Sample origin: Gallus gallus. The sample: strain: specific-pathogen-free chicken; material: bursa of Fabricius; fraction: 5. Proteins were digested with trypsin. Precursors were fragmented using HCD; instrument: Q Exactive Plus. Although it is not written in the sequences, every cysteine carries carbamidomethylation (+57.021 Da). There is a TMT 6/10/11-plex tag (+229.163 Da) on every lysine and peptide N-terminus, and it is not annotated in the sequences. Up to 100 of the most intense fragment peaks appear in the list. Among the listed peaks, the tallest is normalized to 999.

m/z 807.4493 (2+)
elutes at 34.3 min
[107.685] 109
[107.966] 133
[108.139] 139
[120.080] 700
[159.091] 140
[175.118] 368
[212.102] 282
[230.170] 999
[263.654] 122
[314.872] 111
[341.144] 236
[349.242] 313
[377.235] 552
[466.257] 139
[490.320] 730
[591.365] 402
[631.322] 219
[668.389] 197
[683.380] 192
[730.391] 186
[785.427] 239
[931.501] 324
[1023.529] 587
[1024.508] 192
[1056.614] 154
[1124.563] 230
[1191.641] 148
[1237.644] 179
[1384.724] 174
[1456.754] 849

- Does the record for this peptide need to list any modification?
  Modifications to report: none.

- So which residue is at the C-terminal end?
  Arginine (R)

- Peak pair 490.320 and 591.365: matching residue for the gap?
  The spacing comes out at 101.045. That corresponds to threonine (T), residue mass 101.048.

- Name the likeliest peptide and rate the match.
  FLTPNELFFTR - firm, 99%

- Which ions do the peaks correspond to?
  175.118 [y1] | 683.380 [y5] | 1023.529 [y8] | 1124.563 [y9] | 1237.644 [y10] | 377.235 [b1] | 490.320 [b2] | 591.365 [b3] | 931.501 [b6] | 1191.641 [b8] | 785.427 [b5-NH3] | 349.242 [a1] | 212.102 [int. PN] | 341.144 [int. PNE] | 120.080 [F immonium] | 230.170 [tag ion]

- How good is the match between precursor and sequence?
  The calculated m/z is 807.4481, so the error is +1.5 ppm.

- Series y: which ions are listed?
  y1, y5, y8, y9 and y10.

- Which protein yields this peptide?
  Sulfite oxidase (SUOX, P07850), residues 128 to 138.

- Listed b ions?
  b1, b2, b3, b6 and b8.